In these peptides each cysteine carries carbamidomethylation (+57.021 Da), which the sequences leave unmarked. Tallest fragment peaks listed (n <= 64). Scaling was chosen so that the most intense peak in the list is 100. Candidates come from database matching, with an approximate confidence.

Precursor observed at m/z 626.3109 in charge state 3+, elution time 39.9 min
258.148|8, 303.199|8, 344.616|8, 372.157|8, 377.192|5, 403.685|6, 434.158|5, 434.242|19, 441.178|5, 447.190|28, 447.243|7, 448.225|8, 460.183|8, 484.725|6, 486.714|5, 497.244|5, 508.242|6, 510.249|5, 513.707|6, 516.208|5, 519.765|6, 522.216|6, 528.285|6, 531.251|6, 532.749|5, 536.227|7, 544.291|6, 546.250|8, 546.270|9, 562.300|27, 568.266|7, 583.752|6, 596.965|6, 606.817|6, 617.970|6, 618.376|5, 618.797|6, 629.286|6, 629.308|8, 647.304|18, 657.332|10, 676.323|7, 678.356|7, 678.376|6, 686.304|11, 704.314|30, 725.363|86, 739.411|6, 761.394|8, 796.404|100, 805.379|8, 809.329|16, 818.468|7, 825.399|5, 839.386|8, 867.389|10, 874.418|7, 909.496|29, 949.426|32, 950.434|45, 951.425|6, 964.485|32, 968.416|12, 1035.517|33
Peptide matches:
* APYDVTGYTLAYQMGVK (99%)
Calculated monoisotopic mass: 1875.9077 Da | Mass error: +1.7 ppm | Explained intensity: 53% | Backbone bonds with an ion: 11 of 16 | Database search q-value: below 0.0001 | Protein: M14 peptidase-family protein (CCNA_01036, A0A0H3C6B8) | Position in protein: 557-573 | Neutral mass: 1875.911 Da
Assigned peaks: 303.20: y3; 434.24: y4; 447.19: b4; 546.25: b5; 562.30: y5; 606.82: y11-H2O++; 629.29: b6-H2O; 647.30: b6; 657.33: y12-H2O++; 686.30: b7-H2O; 704.31: b7; 725.36: y6; 796.40: y7; 839.39: a8; 867.39: b8; 909.50: y8; 950.43: b9-H2O

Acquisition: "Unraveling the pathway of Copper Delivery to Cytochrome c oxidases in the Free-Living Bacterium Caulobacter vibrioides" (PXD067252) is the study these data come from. The sample analysed here came from Caulobacter vibrioides NA1000. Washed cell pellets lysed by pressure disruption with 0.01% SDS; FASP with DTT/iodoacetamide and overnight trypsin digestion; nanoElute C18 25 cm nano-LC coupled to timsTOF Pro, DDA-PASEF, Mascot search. Experimental condition: strain: NA1000; material: whole cells. The digesting enzyme was trypsin. The data come from timsTOF Pro.